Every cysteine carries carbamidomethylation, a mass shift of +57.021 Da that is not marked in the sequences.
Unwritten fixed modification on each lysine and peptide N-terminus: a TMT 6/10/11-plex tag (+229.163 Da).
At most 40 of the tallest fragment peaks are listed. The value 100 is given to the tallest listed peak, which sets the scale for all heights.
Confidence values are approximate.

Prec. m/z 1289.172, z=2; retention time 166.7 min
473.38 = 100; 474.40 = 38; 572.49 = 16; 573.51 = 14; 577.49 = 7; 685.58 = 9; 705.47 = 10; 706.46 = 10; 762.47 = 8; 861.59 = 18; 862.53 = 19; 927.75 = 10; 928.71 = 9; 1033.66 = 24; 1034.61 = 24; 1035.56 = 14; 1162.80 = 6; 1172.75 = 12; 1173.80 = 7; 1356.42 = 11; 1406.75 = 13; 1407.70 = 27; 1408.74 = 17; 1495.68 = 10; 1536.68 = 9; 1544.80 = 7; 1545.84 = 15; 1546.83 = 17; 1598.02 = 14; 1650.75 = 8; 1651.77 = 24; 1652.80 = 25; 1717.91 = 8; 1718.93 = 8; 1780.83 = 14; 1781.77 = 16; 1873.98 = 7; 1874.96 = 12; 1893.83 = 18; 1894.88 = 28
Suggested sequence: VTFQGVGDEEDEDEIIVPK (near certain)
Mods: only the fixed ones
Calculated mass: 2576.3263 Da
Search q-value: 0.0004
Species: Homo sapiens
Order not fixed by the main ion series: V1-F3, G7-D8, E10-D11, E12-D13, E14-I15, P18-K19
Ions assigned: 473.38 (y2 +PK); 572.49 (y3 +V); 685.58 (y4 +I); 927.75 (y6 +EI); 1544.80 (y11); 577.49 (b3 +VTF); 705.47 (b4 +Q); 762.47 (b5 +G); 861.59 (b6 +V); 1033.66 (b8 +GD); 1162.80 (b9 +E); 1406.75 (b11 +ED); 1650.75 (b13 +ED); 1874.96 (b15-H2O); 474.40 (y2 M+1)

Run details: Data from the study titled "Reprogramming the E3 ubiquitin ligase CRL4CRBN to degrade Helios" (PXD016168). Organism of origin: Homo sapiens. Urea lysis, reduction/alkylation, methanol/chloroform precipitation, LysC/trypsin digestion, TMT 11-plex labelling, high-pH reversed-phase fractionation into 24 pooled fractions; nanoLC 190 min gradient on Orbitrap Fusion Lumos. Recorded for this sample: run type: fraction series; strain: Jurkat; material: cells; health: T-cell acute lymphoblastic leukemia cell line; time: 4 hours; tmt channels: vehicle (DMSO) x3, ALV1 1 µM, ALV2 1 µM; fraction: 24. The enzyme used for digestion was trypsin. The measurements used Orbitrap Fusion Lumos as the mass spectrometer and CID for fragmentation. The fragment scans are low resolution (about ±0.5 m/z).